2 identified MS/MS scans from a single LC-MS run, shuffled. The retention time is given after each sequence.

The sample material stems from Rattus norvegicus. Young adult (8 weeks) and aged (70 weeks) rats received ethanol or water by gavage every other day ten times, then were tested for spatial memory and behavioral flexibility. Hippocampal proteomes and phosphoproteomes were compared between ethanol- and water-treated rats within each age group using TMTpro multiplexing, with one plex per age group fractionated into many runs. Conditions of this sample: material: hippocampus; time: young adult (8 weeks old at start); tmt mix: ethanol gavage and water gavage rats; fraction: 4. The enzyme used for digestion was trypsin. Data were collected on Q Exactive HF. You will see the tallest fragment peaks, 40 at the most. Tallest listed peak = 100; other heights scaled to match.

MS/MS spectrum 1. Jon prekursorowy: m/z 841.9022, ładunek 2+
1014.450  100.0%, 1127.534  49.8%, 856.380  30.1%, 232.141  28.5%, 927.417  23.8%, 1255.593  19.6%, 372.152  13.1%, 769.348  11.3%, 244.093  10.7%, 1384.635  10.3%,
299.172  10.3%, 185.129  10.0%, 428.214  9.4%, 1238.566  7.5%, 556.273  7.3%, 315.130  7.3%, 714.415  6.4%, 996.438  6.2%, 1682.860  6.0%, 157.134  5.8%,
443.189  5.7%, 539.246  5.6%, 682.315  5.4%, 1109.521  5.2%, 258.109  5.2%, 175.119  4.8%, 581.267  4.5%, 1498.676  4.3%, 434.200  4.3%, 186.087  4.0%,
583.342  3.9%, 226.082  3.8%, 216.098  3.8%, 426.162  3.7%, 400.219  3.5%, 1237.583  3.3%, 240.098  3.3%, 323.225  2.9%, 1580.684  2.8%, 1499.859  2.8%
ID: IANEQISASSTFSDGR
Assignment confidence: 99%
Interpreted peaks: 1014.450 = y10 | 1127.534 = y11 | 856.380 = y8 | 232.141 = y2 | 927.417 = y9 | 1255.593 = y12 | 372.152 = NEQ internal | 769.348 = y7 | 244.093 = NE internal | 1384.635 = y13 | 299.172 = b3 | 185.129 = b2 | 428.214 = b4 | 1238.566 = y12-17 | 556.273 = b5 | 315.130 = ANE internal | 996.438 = y10-18 | 157.134 = a2 | 443.189 = ANEQ internal | 539.246 = b5-17 | 682.315 = y6 | 1109.521 = y11-18 | 258.109 = EQ internal | 175.119 = y1 | 581.267 = y5 | 1498.676 = y14 | 434.200 = y4 | 186.087 = AN internal | 226.082 = NE-18 internal | 216.098 = NE-28 internal | 400.219 = a4 | 1237.583 = y12-18 | 240.098 = EQ-18 internal
RT: 46.4 min

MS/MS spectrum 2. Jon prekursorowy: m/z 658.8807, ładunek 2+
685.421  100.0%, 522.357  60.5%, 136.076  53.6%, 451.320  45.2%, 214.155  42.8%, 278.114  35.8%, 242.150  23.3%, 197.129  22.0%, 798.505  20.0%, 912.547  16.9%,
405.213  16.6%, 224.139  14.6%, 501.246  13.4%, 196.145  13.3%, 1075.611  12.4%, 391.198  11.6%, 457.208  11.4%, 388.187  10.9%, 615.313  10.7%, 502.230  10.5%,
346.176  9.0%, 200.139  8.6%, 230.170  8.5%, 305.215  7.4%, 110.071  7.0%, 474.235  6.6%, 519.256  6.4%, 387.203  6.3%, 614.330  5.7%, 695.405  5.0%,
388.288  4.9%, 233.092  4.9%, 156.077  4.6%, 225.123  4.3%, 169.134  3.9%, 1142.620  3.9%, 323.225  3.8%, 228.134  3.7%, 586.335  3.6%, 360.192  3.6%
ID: QLYNIYAK[+304.2071]
Assignment confidence: 99%
Interpreted peaks: 685.421 = y3 | 522.357 = y2 | 136.076 = Y immonium | 451.320 = y1 | 214.155 = a2 | 278.114 = YN internal | 242.150 = b2 | 798.505 = y4 | 912.547 = y5 | 405.213 = b3 | 224.139 = b2-18 | 501.246 = b4-18 | 1075.611 = y6 | 391.198 = LYN internal | 388.187 = b3-17 | 615.313 = b5-17 | 502.230 = b4-17 | 200.139 = NI-28 internal | 305.215 = cleaved tag | 519.256 = b4 | 387.203 = b3-18 | 614.330 = b5-18 | 225.123 = b2-17 | 228.134 = NI internal | 586.335 = y7-17(2+)
RT: 62.7 min